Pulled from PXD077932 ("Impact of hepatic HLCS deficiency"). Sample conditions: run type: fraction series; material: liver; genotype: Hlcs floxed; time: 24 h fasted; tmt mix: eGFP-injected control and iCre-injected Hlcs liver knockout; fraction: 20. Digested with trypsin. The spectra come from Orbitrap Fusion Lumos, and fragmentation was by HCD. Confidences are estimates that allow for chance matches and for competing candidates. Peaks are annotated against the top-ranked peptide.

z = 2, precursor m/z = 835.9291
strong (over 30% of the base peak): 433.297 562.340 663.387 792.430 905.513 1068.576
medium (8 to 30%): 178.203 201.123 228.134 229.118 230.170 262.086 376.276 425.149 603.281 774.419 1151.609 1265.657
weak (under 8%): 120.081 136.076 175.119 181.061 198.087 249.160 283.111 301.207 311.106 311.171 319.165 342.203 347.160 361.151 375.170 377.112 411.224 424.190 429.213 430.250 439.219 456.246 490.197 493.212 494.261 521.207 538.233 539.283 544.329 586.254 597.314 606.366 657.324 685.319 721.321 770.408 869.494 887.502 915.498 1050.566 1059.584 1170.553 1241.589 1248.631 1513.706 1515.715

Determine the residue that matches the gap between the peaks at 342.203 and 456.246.
The spacing of 114.043 matches asparagine (N), whose residue mass is 114.043.

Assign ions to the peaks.
y1 +K(tmt) at 376.276, y2 +G at 433.297, y3 +E at 562.340, y4 +T at 663.387, y5 +E at 792.430, y6 +I at 905.513, y7 +Y at 1068.576, b2 +DL at 229.118, b3 +L at 342.203, b4 +N at 456.246, b5 +M(ox) at 603.281, y3-H2O at 544.329, y5-H2O at 774.419, y6-H2O at 887.502, y7-H2O at 1050.566, y8-CH4SO at 1151.609, y9-CH4SO at 1265.657, b4-NH3 at 439.219, b5-CH4SO at 539.283, b5-NH3 at 586.254, a2 at 201.123, int. LN at 228.134, int. NM(ox) at 262.086, int. M(ox)Y-CO at 283.111, int. M(ox)Y at 311.106, int. LNM(ox) at 375.170, int. M(ox)YI at 424.190, int. NM(ox)Y at 425.149, int. LNM(ox)Y at 538.233, imm(Y) at 136.076, intact tag at 230.170

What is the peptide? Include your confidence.
#1 DLLNM(ox)YIETEGK(tmt): near certain, 99%

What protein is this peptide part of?
Heat shock protein 105 kDa (Hsph1, Q61699), residues 610 to 621.

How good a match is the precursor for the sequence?
Theoretical m/z = 835.9291, thus error = 0.0 ppm.

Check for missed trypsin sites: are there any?
No.